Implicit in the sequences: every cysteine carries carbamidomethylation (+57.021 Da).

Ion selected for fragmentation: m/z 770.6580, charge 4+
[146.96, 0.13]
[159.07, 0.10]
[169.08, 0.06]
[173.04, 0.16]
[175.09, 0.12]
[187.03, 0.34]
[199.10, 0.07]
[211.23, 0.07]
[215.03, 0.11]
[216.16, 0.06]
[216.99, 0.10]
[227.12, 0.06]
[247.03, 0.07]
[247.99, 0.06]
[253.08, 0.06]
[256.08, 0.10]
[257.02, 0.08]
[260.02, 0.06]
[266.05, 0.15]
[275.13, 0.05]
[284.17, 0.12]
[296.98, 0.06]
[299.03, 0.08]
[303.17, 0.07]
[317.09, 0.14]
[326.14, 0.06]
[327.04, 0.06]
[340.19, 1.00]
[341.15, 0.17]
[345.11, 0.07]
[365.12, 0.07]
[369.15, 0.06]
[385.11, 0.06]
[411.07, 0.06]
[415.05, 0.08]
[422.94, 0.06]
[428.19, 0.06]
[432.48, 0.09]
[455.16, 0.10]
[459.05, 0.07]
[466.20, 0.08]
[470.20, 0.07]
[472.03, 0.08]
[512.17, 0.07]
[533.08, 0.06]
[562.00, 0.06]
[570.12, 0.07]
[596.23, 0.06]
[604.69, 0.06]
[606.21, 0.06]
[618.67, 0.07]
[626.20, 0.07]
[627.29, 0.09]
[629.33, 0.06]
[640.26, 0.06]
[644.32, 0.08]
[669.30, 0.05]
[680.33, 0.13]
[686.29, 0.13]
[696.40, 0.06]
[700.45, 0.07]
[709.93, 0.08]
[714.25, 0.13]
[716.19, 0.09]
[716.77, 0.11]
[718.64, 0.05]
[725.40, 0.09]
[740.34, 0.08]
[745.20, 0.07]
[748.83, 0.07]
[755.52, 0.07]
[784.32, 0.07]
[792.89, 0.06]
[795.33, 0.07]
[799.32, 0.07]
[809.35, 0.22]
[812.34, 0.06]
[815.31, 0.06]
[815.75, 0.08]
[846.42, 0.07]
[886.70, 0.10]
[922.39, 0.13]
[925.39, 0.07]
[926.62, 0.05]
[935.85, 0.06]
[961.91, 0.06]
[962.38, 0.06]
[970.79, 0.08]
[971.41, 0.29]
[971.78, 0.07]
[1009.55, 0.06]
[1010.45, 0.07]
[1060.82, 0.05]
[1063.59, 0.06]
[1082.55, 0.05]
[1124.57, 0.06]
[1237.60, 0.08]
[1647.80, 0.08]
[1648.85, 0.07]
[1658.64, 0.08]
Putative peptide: DVTDTTALITWSKPLAEIDSIELTYGVK, 99%
Formula: C139H223N31O47
Monoisotopic mass: 3078.6013 Da
Explained intensity: 25%
Bond coverage: 12 of 27
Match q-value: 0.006
Order not fixed by the main ion series: D1-V2, T3-T6, A7-K13, P14-E17, S20-I21, G26-V27
Interpreted peaks: 146.96 y1 +K; 303.17 y3 +GV; 466.20 y4 +Y; 284.17 y5++ +T; 680.33 y6 +L; 809.35 y7 +E; 1009.55 y9 +SI; 1124.57 y10 +D; 1237.60 y11 +I; 1647.80 y15; 215.03 b2 +DV; 317.09 b6++; 716.77 b13++; 299.03 b3-NH3; 686.29 b7-H2O; 799.32 b8-H2O; 187.03 a2; 922.39 y8 or b17++; 159.07 imm(W); 1648.85 y15 iso1

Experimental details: The protease used was trypsin. Fragmentation used: HCD. Fragments were measured at unit resolution, so match them within 0.5 m/z.